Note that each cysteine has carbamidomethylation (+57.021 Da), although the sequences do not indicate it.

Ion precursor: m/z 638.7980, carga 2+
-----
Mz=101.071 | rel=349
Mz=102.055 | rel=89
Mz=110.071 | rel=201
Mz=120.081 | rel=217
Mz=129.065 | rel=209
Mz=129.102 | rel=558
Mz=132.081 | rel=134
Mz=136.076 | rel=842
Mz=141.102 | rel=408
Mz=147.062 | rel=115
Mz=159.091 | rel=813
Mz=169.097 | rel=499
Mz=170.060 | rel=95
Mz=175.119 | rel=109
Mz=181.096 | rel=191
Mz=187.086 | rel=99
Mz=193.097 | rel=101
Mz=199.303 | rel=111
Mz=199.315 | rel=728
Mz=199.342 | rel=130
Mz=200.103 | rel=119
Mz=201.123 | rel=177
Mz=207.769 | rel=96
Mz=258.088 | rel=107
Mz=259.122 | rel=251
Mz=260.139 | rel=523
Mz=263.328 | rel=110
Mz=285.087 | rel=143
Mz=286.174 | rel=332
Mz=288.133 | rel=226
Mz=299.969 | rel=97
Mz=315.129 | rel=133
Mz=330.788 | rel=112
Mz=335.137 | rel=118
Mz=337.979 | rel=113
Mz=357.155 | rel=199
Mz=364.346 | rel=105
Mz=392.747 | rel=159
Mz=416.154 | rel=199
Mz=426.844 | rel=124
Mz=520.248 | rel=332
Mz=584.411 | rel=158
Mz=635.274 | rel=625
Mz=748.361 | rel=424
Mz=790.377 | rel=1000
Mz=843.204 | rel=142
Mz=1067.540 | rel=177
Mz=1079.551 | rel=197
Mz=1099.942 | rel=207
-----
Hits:
1. WDNLLDSGNSR | 99%
Elemental formula: C53H81N17O20; Precursor mass error: -2.3 ppm; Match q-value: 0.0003
Fragment ions:
immonium W 159.09
y1 175.12
b3 416.15
y5 520.25
y6 635.27
y7 748.36

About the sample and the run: The sample comes from Schistosoma mansoni. The sample: material: esophageal fragment of adult worm; time: adult, 45 days after mouse infection. The peptides result from digestion with trypsin. Note that the instrument was Q Exactive HF.